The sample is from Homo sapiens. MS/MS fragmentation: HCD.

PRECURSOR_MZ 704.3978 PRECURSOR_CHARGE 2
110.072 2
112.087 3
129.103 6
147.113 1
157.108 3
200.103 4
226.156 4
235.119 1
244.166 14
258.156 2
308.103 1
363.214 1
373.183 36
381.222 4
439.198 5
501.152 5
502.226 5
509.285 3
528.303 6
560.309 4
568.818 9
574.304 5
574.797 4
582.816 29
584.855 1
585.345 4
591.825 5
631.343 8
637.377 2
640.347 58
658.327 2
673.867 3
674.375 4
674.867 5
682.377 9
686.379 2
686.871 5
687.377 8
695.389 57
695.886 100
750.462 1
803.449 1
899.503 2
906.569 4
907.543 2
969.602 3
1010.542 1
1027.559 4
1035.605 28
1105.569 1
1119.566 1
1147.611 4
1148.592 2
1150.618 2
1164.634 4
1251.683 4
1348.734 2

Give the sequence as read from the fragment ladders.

The precursor, m/z 704.3978 with charge state 2+, has neutral mass 1406.781 Da.

y ladder, starting at 19.018 for water plus a proton, read from the C-terminus:
y1 147.113: +128.095 = K
y2 244.166: +97.053 = P
y3 381.222: +137.056 = H
y4 509.285: +128.063 = Q
y5 637.377: +128.092 = K
y6 750.462: +113.085 = L/I
y7 906.569: +156.107 = R
y8 1035.605: +129.036 = E
y10 1251.683: +216.078 = a gap that may be D + T, or E + S (this step gives no order)
Delta mass, final y ion to intact peptide (MH+): 156.11 = R

From the N-terminus, the b series, with one proton (1.007) as its origin:
b2 258.156: +257.149 = a gap that may be E + K, or R + T (this step gives no order)
b3 373.183: +115.027 = D
b4 502.226: +129.043 = E
b5 658.327: +156.101 = R
b7 899.503: +241.176 = a gap that may be K + L/I (this step gives no order)
b8 1027.559: +128.056 = Q
b9 1164.634: +137.075 = H
Step from the last b ion to MH+ less water: 225.14 = a gap that may be K + P (this step gives no order)

Between the cleavages of b 258.156 and y 1251.683, by the precursor mass: 101.04 = T

Answer: the peptide is RTDERIKQHPK, with calculated mass 1406.774 Da. The masses do not tell L from I, so that choice is not read from the ladders.

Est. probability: 0.99
Matched peaks: {"prec-NH3++": 695.886, "prec-H2O++": 695.389, "b(3)": 373.183, "b(9)++": 582.816, "y(8)": 1035.605, "y(2)": 244.166, "b(10)++": 631.343, "y(1)-H2O": 129.103, "b(4)": 502.226, "b(9)-NH3++": 574.304, "b(8)": 1027.559, "y(2)-H2O": 226.156, "y(7)": 906.569, "b(9)-NH3": 1147.611, "y(3)": 381.222, "b(9)": 1164.634, "y(10)": 1251.683, "y(4)": 509.285, "R-NH3 immonium": 112.087, "b(2)": 258.156, "H immonium": 110.072, "b(5)": 658.327, "y(5)": 637.377, "b(7)": 899.503, "internal HP": 235.119, "y(6)": 750.462, "y(1)": 147.113, "b(8)-NH3": 1010.542, "y(3)-H2O": 363.214}